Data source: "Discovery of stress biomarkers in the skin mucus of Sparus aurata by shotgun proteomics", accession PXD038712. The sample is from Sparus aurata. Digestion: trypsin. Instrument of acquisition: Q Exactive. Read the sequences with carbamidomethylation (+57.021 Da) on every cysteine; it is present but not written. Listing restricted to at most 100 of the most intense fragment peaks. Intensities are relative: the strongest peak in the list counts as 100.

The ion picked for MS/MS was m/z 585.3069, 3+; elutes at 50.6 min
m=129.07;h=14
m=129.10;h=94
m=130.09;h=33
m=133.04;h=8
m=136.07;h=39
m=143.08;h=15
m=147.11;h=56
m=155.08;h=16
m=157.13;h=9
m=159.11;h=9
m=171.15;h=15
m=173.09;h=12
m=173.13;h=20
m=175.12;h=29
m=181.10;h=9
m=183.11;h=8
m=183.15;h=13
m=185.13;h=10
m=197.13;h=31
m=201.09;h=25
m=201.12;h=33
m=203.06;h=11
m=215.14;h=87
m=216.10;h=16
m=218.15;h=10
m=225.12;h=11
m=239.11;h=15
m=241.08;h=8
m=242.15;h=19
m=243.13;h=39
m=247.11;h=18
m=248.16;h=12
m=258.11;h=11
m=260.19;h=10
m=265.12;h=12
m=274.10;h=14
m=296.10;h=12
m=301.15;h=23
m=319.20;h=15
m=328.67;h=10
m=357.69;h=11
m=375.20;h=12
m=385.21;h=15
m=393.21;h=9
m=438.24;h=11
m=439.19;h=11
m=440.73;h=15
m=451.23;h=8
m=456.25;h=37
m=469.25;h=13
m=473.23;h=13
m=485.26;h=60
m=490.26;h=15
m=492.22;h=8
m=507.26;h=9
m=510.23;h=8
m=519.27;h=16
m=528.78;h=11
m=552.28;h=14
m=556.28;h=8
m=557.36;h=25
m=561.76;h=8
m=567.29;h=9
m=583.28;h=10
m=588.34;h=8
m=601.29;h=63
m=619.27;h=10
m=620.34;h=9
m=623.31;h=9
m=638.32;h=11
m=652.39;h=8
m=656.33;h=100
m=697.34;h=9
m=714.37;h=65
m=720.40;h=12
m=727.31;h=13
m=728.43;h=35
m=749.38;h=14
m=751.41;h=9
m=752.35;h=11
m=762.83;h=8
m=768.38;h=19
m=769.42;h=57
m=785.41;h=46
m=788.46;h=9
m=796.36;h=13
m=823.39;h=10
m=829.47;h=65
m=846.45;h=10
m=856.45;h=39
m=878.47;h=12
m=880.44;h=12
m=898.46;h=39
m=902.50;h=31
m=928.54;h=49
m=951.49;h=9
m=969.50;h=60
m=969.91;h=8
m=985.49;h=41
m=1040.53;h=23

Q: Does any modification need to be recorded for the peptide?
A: The answer is no.

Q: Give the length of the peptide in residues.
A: Peptide length = 16 residues.

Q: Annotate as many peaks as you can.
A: 147.11 = y(1) +K; 218.15 = y(2) +A; 319.20 = y(3) +T; 456.25 = y(4) +H; 656.33 = y(6) +AE; 328.67 = y(6)++; 769.42 = y(7) +L; 385.21 = y(7)++; 898.46 = y(8) +E; 969.50 = y(9) +A; 1040.53 = y(10) +A; 473.23 = b(4); 601.29 = b(5) +Q; 301.15 = b(5)++; 714.37 = b(6) +L; 357.69 = b(6)++; 785.41 = b(7) +A; 393.21 = b(7)++; 856.45 = b(8) +A; 985.49 = b(9) +E; 129.10 = y(1)-H2O; 130.09 = y(1)-NH3; 201.12 = y(2)-NH3; 438.24 = y(4)-H2O; 567.29 = y(5)-H2O; 638.32 = y(6)-H2O; 751.41 = y(7)-H2O; 880.44 = y(8)-H2O; 440.73 = y(8)-H2O++; 951.49 = y(9)-H2O; 583.28 = b(5)-H2O; 697.34 = b(6)-NH3; 768.38 = b(7)-NH3; 143.08 = internal AA; 155.08 = internal TA-H2O; 157.13 = internal LA-CO; 173.09 = internal TA; 185.13 = internal LA; 201.09 = internal AE; 216.10 = internal SQ; 239.11 = internal HT; 242.15 = internal QL; 258.11 = internal QE; 439.19 = internal AEHT; 451.23 = internal LAEH

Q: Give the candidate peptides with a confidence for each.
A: KSQEQLAAELAEHTAK
Estimated confidence: firm
Apparently also in the isolation window: EIVTGNPTVIK, 2+, precursor 585.84. Ions: 243.13 = b(2); 260.19 = y(2); 557.36 = y(5); 728.43 = y(7); 829.47 = y(8); 928.54 = y(9)